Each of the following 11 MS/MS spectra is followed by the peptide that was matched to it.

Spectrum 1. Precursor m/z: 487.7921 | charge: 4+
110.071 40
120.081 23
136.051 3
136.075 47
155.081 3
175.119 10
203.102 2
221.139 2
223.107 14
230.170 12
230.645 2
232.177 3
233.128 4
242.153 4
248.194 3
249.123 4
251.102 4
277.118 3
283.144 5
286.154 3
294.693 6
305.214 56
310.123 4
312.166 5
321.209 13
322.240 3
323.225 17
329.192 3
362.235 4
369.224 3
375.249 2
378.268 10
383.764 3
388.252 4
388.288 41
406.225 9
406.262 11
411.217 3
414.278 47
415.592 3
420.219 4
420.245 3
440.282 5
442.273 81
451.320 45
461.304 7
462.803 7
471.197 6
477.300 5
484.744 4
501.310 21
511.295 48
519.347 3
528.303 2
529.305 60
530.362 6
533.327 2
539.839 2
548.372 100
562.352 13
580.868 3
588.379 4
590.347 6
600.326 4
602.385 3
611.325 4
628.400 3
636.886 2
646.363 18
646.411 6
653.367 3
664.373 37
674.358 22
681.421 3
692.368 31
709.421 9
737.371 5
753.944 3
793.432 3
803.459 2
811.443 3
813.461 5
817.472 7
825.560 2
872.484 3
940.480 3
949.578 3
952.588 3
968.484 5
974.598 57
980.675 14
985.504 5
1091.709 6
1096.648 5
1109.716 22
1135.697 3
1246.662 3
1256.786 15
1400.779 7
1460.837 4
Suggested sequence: [TMTpro]-HSYFEK[TMTpro]PK[TMTpro] - 99%
Modifications: a TMTpro tag on the N-terminus, a TMTpro tag on K6 and a TMTpro tag on K8; Share of listed intensity explained: 66%; Bond coverage: 7 of 7
Matched peaks:
110.071  imm(H)
120.081  imm(F)
136.075  imm(Y)
223.107  int SY-CO
249.123  int FE-CO
251.102  int SY
277.118  int FE
305.214  whole tag
411.217  b4-H2O(2+)
414.278  a1
420.219  b4(2+)
442.273  b1
451.320  y1
484.744  b5(2+)
501.310  a2
511.295  b2-H2O
529.305  b2
530.362  y2-H2O
548.372  y2
562.352  int EK[TMTpro]
664.373  a3
674.358  b3-H2O
692.368  b3
709.421  int FEK[TMTpro]
753.944  y7(2+)
872.484  int YFEK[TMTpro]
940.480  a5
968.484  b5
980.675  y3
1091.709  y4-H2O
1109.716  y4
1256.786  y5
1400.779  b6

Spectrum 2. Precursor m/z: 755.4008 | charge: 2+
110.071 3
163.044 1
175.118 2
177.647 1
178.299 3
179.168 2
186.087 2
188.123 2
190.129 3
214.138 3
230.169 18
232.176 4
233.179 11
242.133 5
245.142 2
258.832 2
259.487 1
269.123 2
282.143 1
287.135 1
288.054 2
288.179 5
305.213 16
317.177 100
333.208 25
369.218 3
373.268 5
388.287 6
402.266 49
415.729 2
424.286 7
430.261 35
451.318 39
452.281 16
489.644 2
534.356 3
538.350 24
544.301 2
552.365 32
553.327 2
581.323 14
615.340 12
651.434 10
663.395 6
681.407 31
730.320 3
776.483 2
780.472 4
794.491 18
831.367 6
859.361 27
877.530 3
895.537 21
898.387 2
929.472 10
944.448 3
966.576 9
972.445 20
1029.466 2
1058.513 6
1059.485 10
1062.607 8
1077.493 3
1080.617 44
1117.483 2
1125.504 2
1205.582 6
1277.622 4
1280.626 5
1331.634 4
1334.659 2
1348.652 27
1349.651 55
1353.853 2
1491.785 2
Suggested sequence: [+304.2071]-FEC[+45.9877]EISK[+304.2071] - 90%
Matched peaks:
305.213  whole tag
424.286  a1
451.318  y1
452.281  b1
538.350  y2
553.327  a2
581.323  b2
651.434  y3
730.320  b3
780.472  y4
831.367  a4
859.361  b4
929.472  y5
944.448  a5
972.445  b5
1058.513  y6
1059.485  b6

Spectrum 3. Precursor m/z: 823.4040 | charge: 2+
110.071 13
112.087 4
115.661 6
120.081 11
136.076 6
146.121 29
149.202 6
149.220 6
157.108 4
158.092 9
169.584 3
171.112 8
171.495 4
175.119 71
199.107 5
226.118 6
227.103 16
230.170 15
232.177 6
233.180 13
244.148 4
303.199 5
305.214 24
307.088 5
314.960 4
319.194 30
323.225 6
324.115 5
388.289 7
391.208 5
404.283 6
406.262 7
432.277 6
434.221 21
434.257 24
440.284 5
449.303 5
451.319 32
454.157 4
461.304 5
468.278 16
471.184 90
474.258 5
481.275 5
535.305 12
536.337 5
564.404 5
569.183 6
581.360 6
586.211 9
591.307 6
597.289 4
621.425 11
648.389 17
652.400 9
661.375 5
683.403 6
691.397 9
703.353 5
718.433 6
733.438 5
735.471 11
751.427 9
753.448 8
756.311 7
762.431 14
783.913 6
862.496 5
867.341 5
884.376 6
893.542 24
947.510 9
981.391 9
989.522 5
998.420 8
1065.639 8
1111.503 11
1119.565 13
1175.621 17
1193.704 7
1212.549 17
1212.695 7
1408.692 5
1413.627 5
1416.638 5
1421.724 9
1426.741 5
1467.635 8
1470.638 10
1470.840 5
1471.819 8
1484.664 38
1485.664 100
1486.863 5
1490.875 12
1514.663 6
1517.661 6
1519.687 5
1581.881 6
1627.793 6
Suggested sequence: [+304.2071]-ETLNQGLDFC[+45.9877]R - 90%
Matched peaks:
112.087  imm(R-NH3)
120.081  imm(F)
157.108  y1-H2O
158.092  y1-NH3
175.119  y1
305.214  whole tag
307.088  y2-NH3
324.115  y2
406.262  a1
434.257  b1
454.157  y3-NH3
471.184  y3
535.305  b2
569.183  y4-NH3
586.211  y4
648.389  b3
756.311  y6
762.431  b4
867.341  y7-NH3
884.376  y7
947.510  b6
981.391  y8-NH3
998.420  y8
1111.503  y9
1175.621  b8
1212.549  y10

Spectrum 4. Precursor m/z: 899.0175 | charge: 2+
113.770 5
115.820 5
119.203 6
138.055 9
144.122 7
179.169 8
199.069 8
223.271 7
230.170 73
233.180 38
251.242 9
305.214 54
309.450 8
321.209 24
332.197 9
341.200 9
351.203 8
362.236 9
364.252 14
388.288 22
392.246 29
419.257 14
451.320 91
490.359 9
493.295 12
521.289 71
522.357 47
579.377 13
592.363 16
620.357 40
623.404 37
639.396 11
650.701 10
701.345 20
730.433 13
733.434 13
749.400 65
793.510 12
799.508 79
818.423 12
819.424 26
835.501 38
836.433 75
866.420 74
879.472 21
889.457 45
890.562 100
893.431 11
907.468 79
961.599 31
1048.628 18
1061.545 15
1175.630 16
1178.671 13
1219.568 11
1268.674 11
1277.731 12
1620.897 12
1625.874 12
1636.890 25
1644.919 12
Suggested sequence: [TMTpro]-SEVESAPGLTAK[TMTpro] - 99%
Modifications: a TMTpro tag on the N-terminus and a TMTpro tag on K12; Share of listed intensity explained: 55%; Bond coverage: 11 of 11
Matched peaks:
305.214  whole tag
364.252  a1
392.246  b1
451.320  y1
493.295  a2
521.289  b2
522.357  y2
592.363  a3
620.357  b3
623.404  y3
749.400  b4
793.510  y5
818.423  b5-H2O
836.433  b5
879.472  a6
889.457  b6-H2O
890.562  y6
907.468  b6
961.599  y7
1048.628  y8
1061.545  b8

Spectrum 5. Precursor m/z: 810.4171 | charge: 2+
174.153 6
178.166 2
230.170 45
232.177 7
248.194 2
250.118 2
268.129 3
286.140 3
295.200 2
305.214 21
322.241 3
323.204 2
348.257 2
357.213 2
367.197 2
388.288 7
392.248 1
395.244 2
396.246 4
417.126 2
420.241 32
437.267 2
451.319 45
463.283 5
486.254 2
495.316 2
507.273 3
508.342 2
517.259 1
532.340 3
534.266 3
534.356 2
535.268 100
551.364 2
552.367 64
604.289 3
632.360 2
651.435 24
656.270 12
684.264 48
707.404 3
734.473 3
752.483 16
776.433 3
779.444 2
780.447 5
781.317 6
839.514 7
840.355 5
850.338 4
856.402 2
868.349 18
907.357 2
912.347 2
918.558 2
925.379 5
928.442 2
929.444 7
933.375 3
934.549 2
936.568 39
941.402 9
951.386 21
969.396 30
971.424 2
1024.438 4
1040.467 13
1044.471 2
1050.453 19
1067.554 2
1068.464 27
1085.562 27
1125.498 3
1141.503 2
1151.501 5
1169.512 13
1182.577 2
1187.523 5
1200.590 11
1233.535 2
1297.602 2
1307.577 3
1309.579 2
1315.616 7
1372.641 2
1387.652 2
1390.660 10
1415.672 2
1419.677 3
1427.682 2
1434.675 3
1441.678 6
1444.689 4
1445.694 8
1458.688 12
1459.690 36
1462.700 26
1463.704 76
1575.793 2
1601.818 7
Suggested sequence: [+304.2071]-DDC[+45.9877]PSTVTK[+304.2071] - 90%
Matched peaks:
268.129  int PST-H2O
286.140  int PST
305.214  whole tag
392.248  a1
420.241  b1
451.319  y1
486.254  int PSTVT
507.273  a2
517.259  b2-H2O
534.356  y2-H2O
535.268  b2
552.367  y2
651.435  y3
656.270  a3
684.264  b3
734.473  y4-H2O
752.483  y4
781.317  b4
839.514  y5
840.355  a5
850.338  b5-H2O
868.349  b5
918.558  y6-H2O
936.568  y6
941.402  a6
951.386  b6-H2O
969.396  b6
1040.467  a7
1050.453  b7-H2O
1067.554  y7-H2O
1068.464  b7
1085.562  y7
1151.501  b8-H2O
1169.512  b8
1182.577  y8-H2O
1200.590  y8

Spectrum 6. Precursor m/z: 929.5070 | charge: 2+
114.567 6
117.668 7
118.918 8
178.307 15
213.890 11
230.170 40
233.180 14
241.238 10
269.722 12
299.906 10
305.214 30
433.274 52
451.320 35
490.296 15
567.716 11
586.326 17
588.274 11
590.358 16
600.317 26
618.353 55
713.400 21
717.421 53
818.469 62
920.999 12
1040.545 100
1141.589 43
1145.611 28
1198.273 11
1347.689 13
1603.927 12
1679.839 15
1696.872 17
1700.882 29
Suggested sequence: [+304.2071]-QGQVTPTELC[+45.9877]K[+304.2071] - 90%
Matched peaks:
305.214  whole tag
433.274  b1
451.320  y1
490.296  b2
590.358  a3
600.317  y2
618.353  b3
713.400  y3
717.421  b4
818.469  b5
920.999  prec-NH3(2+)
1040.545  y6
1141.589  y7
1145.611  b8

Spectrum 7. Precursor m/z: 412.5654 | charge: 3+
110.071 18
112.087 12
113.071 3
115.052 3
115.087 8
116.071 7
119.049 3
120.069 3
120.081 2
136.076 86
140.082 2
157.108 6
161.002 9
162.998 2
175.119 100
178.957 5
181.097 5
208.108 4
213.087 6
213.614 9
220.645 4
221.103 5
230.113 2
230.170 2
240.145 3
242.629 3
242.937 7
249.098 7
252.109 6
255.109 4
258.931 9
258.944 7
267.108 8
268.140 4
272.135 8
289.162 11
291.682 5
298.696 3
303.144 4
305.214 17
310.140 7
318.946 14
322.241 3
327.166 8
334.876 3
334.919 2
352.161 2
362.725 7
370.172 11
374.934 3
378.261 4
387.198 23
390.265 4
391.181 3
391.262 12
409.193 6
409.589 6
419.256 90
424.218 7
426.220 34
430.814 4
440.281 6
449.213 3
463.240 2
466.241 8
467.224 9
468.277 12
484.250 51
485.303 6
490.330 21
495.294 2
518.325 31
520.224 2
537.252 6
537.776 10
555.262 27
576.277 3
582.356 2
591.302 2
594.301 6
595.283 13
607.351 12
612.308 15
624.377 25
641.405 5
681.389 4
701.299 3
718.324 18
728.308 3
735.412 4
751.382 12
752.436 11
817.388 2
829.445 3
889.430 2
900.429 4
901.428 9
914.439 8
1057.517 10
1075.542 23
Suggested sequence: [TMTpro]-YRQPPDR - 98%
Modifications: a TMTpro tag on the N-terminus; Share of listed intensity explained: 43%; Bond coverage: 5 of 6
Matched peaks:
112.087  imm(R-NH3)
136.076  imm(Y)
157.108  y1-H2O
175.119  y1
242.629  y4(2+)
272.135  y2-H2O
305.214  whole tag
310.140  int PPD
370.172  y3-NH3
387.198  y3
440.281  a1
466.241  y4-H2O
467.224  y4-NH3
468.277  b1
484.250  y4
594.301  y5-H2O
595.283  y5-NH3
607.351  b2-NH3
612.308  y5
624.377  b2
735.412  b3-NH3
751.382  y6-NH3
752.436  b3

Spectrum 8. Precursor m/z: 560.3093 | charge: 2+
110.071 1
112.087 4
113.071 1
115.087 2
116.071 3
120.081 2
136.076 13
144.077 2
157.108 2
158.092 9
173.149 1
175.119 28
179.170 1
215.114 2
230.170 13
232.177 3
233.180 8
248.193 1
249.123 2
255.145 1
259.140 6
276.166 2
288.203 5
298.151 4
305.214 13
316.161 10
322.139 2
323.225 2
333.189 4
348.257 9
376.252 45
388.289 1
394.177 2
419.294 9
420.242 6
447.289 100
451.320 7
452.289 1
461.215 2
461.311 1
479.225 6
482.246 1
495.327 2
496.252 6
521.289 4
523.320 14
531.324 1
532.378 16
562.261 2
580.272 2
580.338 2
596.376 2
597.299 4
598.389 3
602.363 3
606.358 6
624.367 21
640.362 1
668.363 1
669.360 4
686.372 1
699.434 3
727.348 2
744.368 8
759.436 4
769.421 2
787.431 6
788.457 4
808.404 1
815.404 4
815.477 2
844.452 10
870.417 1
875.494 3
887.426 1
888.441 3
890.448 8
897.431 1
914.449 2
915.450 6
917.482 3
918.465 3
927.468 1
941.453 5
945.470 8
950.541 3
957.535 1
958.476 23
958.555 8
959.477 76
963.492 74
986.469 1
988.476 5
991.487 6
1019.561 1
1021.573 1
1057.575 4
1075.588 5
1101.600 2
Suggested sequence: [TMTpro]-AFTYGTR - 99%
Modifications: a TMTpro tag on the N-terminus; Share of listed intensity explained: 33%; Bond coverage: 6 of 6
Matched peaks:
112.087  imm(R-NH3)
120.081  imm(F)
136.076  imm(Y)
157.108  y1-H2O
158.092  y1-NH3
175.119  y1
259.140  y2-NH3
276.166  y2
305.214  whole tag
316.161  y3-NH3
322.139  int TYG
333.189  y3
348.257  a1
376.252  b1
479.225  y4-NH3
495.327  a2
496.252  y4
523.320  b2
580.272  y5-NH3
596.376  a3
597.299  y5
606.358  b3-H2O
624.367  b3
727.348  y6-NH3
744.368  y6
759.436  a4
769.421  b4-H2O
787.431  b4
844.452  b5

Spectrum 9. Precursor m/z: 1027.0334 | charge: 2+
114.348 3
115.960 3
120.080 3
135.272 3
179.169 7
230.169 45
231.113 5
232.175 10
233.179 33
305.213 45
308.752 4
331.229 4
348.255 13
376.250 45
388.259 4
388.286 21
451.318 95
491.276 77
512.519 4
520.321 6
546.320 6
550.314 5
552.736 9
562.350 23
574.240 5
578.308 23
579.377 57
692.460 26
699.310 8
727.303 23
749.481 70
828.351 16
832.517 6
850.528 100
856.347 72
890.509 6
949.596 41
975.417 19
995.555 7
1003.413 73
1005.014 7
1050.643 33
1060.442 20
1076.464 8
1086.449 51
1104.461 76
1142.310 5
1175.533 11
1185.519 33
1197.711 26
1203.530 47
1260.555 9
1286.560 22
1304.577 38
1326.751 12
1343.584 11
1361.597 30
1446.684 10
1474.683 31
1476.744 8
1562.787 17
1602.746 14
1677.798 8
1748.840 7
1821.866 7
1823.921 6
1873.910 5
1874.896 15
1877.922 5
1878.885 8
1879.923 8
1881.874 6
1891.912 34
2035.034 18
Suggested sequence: [+304.2071]-ADSC[+45.9877]EFTVTGLQK[+304.2071] - 90%
Matched peaks:
120.080  imm(F)
305.213  whole tag
348.255  a1
376.250  b1
451.318  y1
491.276  b2
550.314  a3
562.350  y2-NH3
578.308  b3
579.377  y2
692.460  y3
699.310  a4
727.303  b4
749.481  y4
828.351  a5
832.517  y5-H2O
850.528  y5
856.347  b5
949.596  y6
975.417  a6
1003.413  b6
1050.643  y7
1076.464  a7
1086.449  b7-H2O
1104.461  b7
1175.533  a8
1185.519  b8-H2O
1197.711  y8
1203.530  b8
1286.560  b9-H2O
1304.577  b9
1326.751  y9
1343.584  b10-H2O
1361.597  b10
1446.684  a11
1474.683  b11
1562.787  y11
1602.746  b12
1677.798  y12

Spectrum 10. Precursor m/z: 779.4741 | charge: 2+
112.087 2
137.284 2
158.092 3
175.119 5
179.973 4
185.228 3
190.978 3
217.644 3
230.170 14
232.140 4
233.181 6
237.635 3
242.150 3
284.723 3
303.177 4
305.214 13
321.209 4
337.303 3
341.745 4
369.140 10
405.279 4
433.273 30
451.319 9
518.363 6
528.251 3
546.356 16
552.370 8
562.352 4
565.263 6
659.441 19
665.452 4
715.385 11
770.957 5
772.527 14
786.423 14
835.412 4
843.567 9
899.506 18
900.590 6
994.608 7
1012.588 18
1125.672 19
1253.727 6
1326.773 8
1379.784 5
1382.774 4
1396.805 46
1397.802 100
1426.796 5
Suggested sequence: [TMTpro]-QLLLAGLQNAGR - 99%
Modifications: a TMTpro tag on the N-terminus; Share of listed intensity explained: 45%; Bond coverage: 9 of 11
Matched peaks:
112.087  imm(R-NH3)
158.092  y1-NH3
175.119  y1
232.140  y2
242.150  int LQ
303.177  y3
305.214  whole tag
405.279  a1
433.273  b1
518.363  a2
528.251  y5-NH3
546.356  b2
659.441  b3
715.385  y7
770.957  prec-NH3(2+)
772.527  b4
786.423  y8
843.567  b5
899.506  y9
900.590  b6
1012.588  y10
1125.672  y11

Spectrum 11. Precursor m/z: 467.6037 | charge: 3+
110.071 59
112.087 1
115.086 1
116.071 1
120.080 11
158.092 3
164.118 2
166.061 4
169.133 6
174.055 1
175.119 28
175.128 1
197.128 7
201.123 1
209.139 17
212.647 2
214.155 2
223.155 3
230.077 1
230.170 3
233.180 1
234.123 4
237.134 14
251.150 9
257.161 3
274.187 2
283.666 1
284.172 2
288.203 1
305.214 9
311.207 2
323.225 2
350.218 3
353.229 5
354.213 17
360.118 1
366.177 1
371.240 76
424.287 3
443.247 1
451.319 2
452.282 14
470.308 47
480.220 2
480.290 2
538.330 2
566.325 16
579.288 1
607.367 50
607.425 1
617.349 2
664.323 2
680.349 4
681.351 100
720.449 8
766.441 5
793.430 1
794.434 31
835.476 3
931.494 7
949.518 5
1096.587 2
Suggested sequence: [TMTpro]-FNDIHVPVR - 99%
Modifications: a TMTpro tag on the N-terminus; Share of listed intensity explained: 92%; Bond coverage: 8 of 8
Matched peaks:
110.071  imm(H)
112.087  imm(R-NH3)
120.080  imm(F)
158.092  y1-NH3
169.133  int VP-CO
175.119  y1
197.128  int VP
209.139  int HV-CO
223.155  int IH-CO
230.077  int ND
237.134  int HV
251.150  int IH
257.161  y2-NH3
274.187  y2
305.214  whole tag
350.218  int IHV
353.229  y3-H2O
354.213  y3-NH3
366.177  int DIH
371.240  y3
424.287  a1
452.282  b1
470.308  y4
480.220  int NDIH
538.330  a2
566.325  b2
607.367  y5
664.323  b3-NH3
681.351  b3
720.449  y6
766.441  a4
794.434  b4
835.476  y7
931.494  b5
949.518  y8

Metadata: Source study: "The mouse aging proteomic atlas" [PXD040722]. The sample was sourced from Mus musculus. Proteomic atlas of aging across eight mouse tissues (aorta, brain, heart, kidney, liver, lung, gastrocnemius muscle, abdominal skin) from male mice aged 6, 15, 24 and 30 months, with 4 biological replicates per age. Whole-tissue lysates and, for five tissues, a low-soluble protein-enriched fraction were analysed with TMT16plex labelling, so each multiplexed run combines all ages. Protease used: trypsin. The measurements were made on Orbitrap Fusion Lumos.